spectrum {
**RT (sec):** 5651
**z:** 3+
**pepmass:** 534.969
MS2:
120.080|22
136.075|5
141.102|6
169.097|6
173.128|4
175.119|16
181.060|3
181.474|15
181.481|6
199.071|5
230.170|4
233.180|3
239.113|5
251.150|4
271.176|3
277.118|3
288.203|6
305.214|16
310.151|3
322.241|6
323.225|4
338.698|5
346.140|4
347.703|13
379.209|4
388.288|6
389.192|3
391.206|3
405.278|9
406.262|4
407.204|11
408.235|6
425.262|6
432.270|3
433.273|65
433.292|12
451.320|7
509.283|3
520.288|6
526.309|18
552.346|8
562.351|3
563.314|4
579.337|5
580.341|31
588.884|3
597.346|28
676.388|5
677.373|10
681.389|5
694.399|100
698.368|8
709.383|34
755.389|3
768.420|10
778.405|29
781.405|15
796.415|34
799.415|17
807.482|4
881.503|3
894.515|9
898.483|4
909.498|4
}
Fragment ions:
694.399 y6
433.273 b1
796.415 b4
709.383 b3
580.341 b2
778.405 b4-H2O
597.346 y5
120.080 imm(F)
526.309 y4
305.214 whole tag
175.119 y1
347.703 y6^2+
407.204 internal PATH
768.420 a4
677.373 y6-NH3
405.278 a1
894.515 y8
552.346 a2
288.203 y2
408.235 y3-NH3
169.097 internal PA
141.102 internal PA-CO
425.262 y3
520.288 internal PATHI
681.389 a3
239.113 internal TH
579.337 y5-H2O
676.388 y6-H2O
338.698 y6-H2O^2+
251.150 internal HI
563.314 b2-NH3
807.482 y7
909.498 b5
277.118 internal FE
310.151 internal ATH
271.176 y2-NH3
881.503 a5
509.283 y4-NH3
First choice: (+304.21)-QFESLPATHIR
Est. probability: 99%
Next best: none found
Modified residues: a TMTpro tag on the N-terminus; Calculated monoisotopic mass: 1601.8850 Da; Share of listed intensity explained: 78%; Neutral mass: 1601.885 Da; Residues whose order the peaks leave open: none

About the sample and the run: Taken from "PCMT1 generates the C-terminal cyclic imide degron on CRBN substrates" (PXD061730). Species in the dataset: Homo sapiens and Mus musculus. Sample details: run type: fraction series; material: hippocampus; tmt channels: wild type and Crbn knockout mice (4 each); fraction: 10. Peptides were generated by digestion with trypsin. Setup: Orbitrap Eclipse, HCD.